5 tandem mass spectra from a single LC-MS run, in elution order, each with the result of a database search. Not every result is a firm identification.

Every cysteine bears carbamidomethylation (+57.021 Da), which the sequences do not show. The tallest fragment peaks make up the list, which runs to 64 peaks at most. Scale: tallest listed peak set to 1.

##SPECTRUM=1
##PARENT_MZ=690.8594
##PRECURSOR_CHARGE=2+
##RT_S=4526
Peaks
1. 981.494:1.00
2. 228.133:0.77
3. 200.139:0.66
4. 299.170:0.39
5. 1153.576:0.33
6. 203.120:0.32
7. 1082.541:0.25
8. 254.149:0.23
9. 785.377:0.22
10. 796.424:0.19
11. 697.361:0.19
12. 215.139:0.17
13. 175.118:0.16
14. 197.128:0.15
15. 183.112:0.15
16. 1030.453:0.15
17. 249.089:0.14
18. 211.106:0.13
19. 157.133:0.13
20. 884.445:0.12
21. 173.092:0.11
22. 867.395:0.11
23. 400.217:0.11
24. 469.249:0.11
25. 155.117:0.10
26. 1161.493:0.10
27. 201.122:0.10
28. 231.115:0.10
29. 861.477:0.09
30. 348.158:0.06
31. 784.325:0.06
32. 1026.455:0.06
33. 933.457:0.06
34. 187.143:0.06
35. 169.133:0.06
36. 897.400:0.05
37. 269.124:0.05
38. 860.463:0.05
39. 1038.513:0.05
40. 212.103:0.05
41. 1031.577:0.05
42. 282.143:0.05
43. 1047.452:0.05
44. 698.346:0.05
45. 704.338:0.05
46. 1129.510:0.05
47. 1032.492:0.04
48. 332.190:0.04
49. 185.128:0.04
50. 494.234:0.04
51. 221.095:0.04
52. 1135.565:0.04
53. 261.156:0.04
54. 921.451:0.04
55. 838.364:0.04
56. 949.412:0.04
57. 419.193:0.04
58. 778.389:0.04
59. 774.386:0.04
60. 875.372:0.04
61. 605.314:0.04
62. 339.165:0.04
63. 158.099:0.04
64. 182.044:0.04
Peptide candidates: {"NLATPVSTSSFTR": "99%"}
Peak assignments: 157.133 -> int LA-CO, 169.133 -> int PV-CO, 173.092 -> int AT, 175.118 -> y1, 185.128 -> int LA, 197.128 -> int PV, 200.139 -> a2, 211.106 -> b2-NH3, 228.133 -> b2, 282.143 -> b3-NH3, 299.170 -> b3, 400.217 -> b4, 698.346 -> y6, 785.377 -> y7, 884.445 -> y8, 981.494 -> y9, 1082.541 -> y10, 1135.565 -> y11-H2O, 1153.576 -> y11

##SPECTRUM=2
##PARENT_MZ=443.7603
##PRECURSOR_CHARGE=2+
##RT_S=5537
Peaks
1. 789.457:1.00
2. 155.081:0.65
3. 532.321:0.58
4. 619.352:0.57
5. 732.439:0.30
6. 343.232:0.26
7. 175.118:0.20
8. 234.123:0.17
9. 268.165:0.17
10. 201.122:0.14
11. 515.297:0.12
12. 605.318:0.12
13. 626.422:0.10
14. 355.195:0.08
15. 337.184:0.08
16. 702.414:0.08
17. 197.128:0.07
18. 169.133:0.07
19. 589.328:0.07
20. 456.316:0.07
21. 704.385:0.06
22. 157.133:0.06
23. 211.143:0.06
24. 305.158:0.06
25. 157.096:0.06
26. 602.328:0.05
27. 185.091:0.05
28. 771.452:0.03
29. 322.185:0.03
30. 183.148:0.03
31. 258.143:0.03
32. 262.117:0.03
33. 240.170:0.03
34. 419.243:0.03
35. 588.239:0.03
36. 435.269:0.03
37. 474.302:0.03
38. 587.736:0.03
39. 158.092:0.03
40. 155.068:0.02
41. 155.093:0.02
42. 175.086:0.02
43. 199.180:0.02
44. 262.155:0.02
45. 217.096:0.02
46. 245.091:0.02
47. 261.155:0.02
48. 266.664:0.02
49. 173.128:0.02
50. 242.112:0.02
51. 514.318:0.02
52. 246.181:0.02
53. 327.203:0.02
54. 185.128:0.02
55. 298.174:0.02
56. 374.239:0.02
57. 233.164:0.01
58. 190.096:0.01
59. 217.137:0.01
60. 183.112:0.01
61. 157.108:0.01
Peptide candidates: {"PGISPLFR": "99%"}
Peak assignments: 155.081 -> b2, 157.096 -> int SP-CO, 157.108 -> y1-H2O, 158.092 -> y1-NH3, 173.128 -> int IS-CO, 175.118 -> y1, 183.112 -> int IS-H2O, 183.148 -> int PL-CO, 185.091 -> int SP, 201.122 -> int IS, 211.143 -> int PL, 240.170 -> a3, 258.143 -> int GIS, 266.664 -> y4(2+), 268.165 -> b3, 298.174 -> int ISP, 305.158 -> y2-NH3, 322.185 -> y2, 327.203 -> a4, 337.184 -> b4-H2O, 355.195 -> b4, 435.269 -> y3, 515.297 -> y4-NH3, 532.321 -> y4, 602.328 -> y5-NH3, 619.352 -> y5, 732.439 -> y6, 771.452 -> y7-H2O, 789.457 -> y7

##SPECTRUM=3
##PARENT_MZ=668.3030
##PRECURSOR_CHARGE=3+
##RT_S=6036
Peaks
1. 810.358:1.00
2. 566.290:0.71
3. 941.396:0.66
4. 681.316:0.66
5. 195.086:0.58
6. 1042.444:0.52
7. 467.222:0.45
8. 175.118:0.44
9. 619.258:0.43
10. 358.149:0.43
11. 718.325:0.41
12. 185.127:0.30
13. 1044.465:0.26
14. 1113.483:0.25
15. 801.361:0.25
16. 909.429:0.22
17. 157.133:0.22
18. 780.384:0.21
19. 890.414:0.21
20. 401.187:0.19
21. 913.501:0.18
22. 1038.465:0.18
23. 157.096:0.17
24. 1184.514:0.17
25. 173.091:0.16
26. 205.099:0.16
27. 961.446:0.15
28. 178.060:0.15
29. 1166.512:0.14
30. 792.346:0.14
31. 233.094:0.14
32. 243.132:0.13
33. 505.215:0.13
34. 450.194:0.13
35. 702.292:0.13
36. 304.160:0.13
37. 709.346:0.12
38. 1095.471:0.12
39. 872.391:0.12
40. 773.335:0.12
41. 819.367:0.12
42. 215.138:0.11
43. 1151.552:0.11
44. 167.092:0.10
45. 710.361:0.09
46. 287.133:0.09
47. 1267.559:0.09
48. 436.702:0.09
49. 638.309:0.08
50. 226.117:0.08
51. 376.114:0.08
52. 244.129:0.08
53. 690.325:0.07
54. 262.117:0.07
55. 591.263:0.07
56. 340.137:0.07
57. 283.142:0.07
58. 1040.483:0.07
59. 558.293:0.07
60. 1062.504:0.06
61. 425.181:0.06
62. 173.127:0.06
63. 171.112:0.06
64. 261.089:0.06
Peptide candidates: unassigned

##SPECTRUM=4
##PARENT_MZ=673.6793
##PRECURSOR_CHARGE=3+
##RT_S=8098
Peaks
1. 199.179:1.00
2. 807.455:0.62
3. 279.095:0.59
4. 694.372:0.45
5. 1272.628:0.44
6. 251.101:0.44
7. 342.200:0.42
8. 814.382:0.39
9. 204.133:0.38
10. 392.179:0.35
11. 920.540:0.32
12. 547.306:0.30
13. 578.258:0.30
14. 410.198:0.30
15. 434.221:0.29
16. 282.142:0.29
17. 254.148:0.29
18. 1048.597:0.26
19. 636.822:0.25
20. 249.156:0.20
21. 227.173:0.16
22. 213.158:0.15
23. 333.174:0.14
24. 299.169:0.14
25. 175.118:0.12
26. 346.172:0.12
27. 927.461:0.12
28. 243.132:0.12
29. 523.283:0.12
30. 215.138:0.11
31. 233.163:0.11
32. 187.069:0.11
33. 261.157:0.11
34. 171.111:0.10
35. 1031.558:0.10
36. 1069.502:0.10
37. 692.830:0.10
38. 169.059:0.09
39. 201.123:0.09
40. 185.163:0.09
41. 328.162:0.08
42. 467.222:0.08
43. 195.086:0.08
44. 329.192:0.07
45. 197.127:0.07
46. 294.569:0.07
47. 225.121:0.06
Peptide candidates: {"LLDYIEPTFIHVMQDGK": "90%"}
Peak assignments: 199.179 -> a2, 204.133 -> y2, 227.173 -> b2, 328.162 -> int PTF-H2O, 342.200 -> b3, 346.172 -> int PTF, 392.179 -> int LDY, 578.258 -> y5, 636.822 -> y11(2+), 692.830 -> y12-NH3(2+), 814.382 -> y7, 927.461 -> y8, 1272.628 -> y11

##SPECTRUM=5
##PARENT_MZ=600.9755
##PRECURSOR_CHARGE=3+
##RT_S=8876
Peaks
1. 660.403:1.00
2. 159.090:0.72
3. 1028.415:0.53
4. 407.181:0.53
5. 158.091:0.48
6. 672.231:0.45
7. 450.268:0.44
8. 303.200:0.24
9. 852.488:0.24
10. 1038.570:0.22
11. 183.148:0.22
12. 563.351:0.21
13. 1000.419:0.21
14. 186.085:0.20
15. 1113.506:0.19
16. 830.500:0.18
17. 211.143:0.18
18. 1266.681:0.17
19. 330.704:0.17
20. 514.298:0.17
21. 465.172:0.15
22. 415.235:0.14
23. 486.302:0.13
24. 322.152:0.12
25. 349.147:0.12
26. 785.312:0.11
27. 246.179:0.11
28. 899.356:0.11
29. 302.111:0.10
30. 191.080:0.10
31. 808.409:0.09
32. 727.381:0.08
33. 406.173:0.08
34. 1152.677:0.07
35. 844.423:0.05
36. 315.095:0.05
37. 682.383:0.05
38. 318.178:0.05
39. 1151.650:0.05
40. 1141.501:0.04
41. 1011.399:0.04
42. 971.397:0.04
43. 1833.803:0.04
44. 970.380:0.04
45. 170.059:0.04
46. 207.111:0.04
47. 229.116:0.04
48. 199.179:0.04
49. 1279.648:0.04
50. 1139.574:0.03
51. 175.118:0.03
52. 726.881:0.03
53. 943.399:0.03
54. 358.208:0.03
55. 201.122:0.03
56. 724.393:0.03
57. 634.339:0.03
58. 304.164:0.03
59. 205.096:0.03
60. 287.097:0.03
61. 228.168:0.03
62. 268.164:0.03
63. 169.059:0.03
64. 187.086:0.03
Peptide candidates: {"NAYWDLWGLPLFGVK and a sodium ion in place of a proton (+21.982 Da), position not fixed by the fragments": "90%"}
Peak assignments: 158.091 -> a2, 159.090 -> Imm-W, 169.059 -> b2-NH3, 183.148 -> int LP-CO, 186.085 -> b2, 205.096 -> int FG, 211.143 -> int LP, 228.168 -> y2-H2O, 246.179 -> y2, 268.164 -> int GLP, 303.200 -> y3, 304.164 -> int FGV, 318.178 -> int LFG, 330.704 -> y6(2+), 349.147 -> b3, 358.208 -> int PLF, 450.268 -> y4, 514.298 -> int PLFGV, 563.351 -> y5, 660.403 -> y6, 672.231 -> b5, 726.881 -> y12(2+), 785.312 -> b6, 808.409 -> y13(2+), 830.500 -> y8, 943.399 -> a7, 971.397 -> b7, 1000.419 -> a8, 1011.399 -> b8-NH3, 1028.415 -> b8, 1113.506 -> a9, 1141.501 -> b9, 1266.681 -> y11

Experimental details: Protein digestion was performed with trypsin. The spectra were recorded on Q Exactive.